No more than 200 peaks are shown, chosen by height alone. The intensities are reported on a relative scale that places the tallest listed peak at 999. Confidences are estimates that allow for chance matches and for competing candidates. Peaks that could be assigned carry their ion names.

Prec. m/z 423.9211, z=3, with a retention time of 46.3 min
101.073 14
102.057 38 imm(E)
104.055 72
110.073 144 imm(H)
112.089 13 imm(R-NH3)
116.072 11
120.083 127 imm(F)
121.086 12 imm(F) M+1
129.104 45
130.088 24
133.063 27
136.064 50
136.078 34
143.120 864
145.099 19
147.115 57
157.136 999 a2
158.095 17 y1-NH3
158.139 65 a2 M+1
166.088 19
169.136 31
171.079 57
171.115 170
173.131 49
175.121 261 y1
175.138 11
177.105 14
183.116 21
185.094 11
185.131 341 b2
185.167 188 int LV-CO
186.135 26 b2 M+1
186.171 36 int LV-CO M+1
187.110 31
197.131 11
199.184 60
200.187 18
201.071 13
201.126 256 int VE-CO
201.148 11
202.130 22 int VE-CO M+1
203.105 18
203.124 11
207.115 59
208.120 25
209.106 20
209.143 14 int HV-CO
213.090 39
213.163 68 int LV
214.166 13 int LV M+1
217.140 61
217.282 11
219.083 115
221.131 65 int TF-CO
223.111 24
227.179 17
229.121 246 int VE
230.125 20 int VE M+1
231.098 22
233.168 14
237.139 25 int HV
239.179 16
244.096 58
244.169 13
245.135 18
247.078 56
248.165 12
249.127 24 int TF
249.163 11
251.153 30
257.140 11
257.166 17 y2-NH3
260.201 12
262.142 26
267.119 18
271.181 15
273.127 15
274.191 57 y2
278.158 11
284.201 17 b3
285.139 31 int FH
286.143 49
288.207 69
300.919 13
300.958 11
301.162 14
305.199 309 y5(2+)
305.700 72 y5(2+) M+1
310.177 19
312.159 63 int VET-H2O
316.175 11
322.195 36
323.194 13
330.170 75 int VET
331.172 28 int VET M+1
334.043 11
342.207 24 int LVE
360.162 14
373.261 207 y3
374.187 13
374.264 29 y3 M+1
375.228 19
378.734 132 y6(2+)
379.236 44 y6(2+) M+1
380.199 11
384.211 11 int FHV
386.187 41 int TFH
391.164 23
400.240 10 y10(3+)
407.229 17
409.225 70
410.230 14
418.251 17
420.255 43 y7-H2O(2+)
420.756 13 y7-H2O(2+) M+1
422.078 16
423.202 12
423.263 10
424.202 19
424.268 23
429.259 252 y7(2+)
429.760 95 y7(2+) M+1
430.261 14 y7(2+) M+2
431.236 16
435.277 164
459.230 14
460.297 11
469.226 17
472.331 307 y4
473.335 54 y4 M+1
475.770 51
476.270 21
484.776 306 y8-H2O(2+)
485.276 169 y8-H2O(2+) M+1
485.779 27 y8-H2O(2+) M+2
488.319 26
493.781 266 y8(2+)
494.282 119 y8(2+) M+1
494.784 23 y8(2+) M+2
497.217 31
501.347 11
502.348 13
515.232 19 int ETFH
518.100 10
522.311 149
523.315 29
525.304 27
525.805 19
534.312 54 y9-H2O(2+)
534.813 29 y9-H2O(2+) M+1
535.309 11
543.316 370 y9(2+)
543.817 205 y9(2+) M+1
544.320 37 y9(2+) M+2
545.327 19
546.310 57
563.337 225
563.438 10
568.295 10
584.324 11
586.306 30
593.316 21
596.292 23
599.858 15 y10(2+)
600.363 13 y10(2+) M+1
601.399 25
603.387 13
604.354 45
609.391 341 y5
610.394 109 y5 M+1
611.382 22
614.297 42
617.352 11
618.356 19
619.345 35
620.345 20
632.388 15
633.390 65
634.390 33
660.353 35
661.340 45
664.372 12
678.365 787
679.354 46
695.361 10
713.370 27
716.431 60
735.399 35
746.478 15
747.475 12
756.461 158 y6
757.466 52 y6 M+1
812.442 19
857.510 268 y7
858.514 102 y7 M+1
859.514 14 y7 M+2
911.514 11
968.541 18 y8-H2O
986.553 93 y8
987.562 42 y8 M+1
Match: ALVETFHVVVR
Confidence: 99%
Modifications: none | Monoisotopic mass: 1268.7241 Da | Error: +13.7 ppm | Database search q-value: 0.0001 | Measured neutral mass: 1268.741 Da | Stretches of unproven order: none
Likely interfering peptide: GIDQFIR, charge 2, m/z 424.74; its peaks: b2 171.12, b3 286.14, y2 288.21, y3 435.28, y4 563.34, y5 678.37

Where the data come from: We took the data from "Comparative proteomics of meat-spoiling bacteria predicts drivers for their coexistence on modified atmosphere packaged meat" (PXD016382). Experimental condition: material: bacterial cells; medium: meat simulation medium; time: exponential growth phase. Digest: trypsin. The mass spectrometer used was Q Exactive HF-X, with HCD as the fragmentation method.